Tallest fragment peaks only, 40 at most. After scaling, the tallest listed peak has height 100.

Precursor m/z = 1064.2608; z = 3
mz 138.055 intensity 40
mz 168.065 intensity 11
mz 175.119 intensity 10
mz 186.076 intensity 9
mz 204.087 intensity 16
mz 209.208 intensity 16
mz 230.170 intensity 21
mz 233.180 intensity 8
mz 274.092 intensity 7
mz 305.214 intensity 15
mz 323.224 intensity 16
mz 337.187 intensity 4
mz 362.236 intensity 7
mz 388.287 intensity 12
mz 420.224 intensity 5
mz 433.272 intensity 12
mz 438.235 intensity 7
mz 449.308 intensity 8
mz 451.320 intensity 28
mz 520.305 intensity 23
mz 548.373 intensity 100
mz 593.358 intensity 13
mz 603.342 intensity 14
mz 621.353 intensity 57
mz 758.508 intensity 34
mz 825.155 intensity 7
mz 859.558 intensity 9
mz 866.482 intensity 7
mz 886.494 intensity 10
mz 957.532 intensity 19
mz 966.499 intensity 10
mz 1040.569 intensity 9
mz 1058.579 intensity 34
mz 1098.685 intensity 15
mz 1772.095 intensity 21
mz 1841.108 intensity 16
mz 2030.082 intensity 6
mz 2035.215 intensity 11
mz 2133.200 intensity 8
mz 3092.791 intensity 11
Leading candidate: (tmtpro)-GASTPPAATPPS(ph)PK(tmtpro)GSPAATPLPK(tmtpro) (75%) / (tmtpro)-GASTPPAATPPSPK(tmtpro)GS(ph)PAATPLPK(tmtpro) (20%)
Same sequence; the site is what is uncertain.
From protein: Nascent polypeptide-associated complex subunit alpha, muscle-specific form (NACA, E9PAV3)
Position in protein: 1031-1054
Species: Homo sapiens
Observed mass: 3189.761 Da
Peak identities for the leading candidate: y1 at 451.320, y2 at 548.373, y4 at 758.508, y5 at 859.558, y8 at 1098.685, y9^2 at 593.358, y12 at 1772.095, y15 at 2133.200, b1 at 362.236, b2 at 433.272, b3 at 520.305, b4 at 621.353, b7 at 886.494, b8 at 957.532, b9 at 1058.579, y13-H3PO4 at 1841.108, y15-H3PO4 at 2035.215, b4-H2O at 603.342, b9-H2O at 1040.569, PPAA internal at 337.187, PPAAT internal at 438.235, tag ion at 305.214

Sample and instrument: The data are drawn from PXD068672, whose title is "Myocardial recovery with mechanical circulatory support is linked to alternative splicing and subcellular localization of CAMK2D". Sample origin: Homo sapiens. Recorded for this sample: material: left ventricular myocardium. Digestion enzyme: trypsin. MS used: Q Exactive HF-X. Peaks come from MaxQuant's processed lists, in which most multiply charged fragments are given as 1+.